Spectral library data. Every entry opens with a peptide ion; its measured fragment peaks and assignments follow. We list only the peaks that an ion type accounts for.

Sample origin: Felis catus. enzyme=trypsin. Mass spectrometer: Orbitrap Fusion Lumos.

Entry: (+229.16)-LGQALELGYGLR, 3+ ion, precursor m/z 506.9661
102.055/9 "Imm-E", 136.076/14 "Imm-Y", 175.119/13 "y1", 230.170/16 "tag ion", 343.253/7 "b1"
345.225/11 "y3", 400.277/10 "b2", 500.338/8 "a3", 528.335/57 "b3", 565.310/64 "y5"
571.377/18 "a4", 599.372/100 "b4", 678.394/44 "y6", 712.456/28 "b5", 789.425/12 "y7-H2O"
807.436/40 "y7", 841.497/47 "b6"
How sure: 0.99

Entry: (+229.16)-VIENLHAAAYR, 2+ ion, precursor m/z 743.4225
110.071/38 "Imm-H", 136.075/30 "Imm-Y", 175.118/47 "y1", 230.170/100 "tag ion", 301.243/45 "a1"
329.238/56 "b1", 338.182/12 "y2", 442.322/25 "b2", 468.280/44 "b6^2+", 503.798/49 "b7^2+"
539.317/37 "b8^2+", 551.292/11 "y5", 571.367/21 "b3", 574.834/45 "b9^2+", 685.408/36 "b4"
688.352/27 "y6", 734.419/13 "precursor-H2O^2+", 734.909/36 "precursor-NH3^2+", 770.497/11 "a5", 798.492/69 "b5"
801.437/13 "y7", 915.480/30 "y8", 935.549/15 "b6", 1044.523/37 "y9", 1157.606/77 "y10"
How sure: 0.99

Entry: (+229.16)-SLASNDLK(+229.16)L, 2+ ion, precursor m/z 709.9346
230.170/100 "tag ion", 317.202/29 "b1", 402.291/14 "a2", 430.285/29 "b2", 489.359/26 "y2"
501.322/29 "b3", 602.442/58 "y3", 644.386/44 "b8^2+", 700.928/31 "precursor-H2O^2+", 817.423/74 "b6"
831.516/13 "y5", 918.543/23 "y6", 930.505/17 "b7", 989.580/29 "y7", 1102.662/18 "y8"
How sure: 0.99

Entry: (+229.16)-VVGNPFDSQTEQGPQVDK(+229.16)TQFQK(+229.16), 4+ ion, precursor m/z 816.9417
230.170/19 "tag ion", 301.242/6 "a1", 329.238/11 "b1", 360.155/18 "int(PFD)", 376.274/13 "y1"
428.306/10 "b2", 485.327/11 "b3", 504.334/11 "y2", 559.662/6 "y10^3+", 571.375/10 "a4"
599.370/100 "b4", 619.386/24 "y6^2+", 651.401/18 "y3", 676.899/14 "y7^2+", 696.420/5 "b5"
726.434/19 "y8^2+", 779.461/8 "y4", 838.989/42 "y10^2+", 843.490/12 "b6", 867.500/65 "y11^2+"
880.506/7 "y5", 922.517/6 "y12-H2O^2+", 923.016/22 "y12-NH3^2+", 931.527/20 "y12^2+", 958.517/39 "b7"
987.043/5 "y13-H2O^2+", 996.051/18 "y13^2+", 1038.055/5 "y14-NH3^2+", 1045.549/13 "b8", 1046.573/22 "y14^2+"
1145.612/5 "y16-NH3^2+", 1154.123/5 "y16^2+", 1173.606/10 "b9", 1203.114/4 "y17-NH3^2+"
How sure: 0.99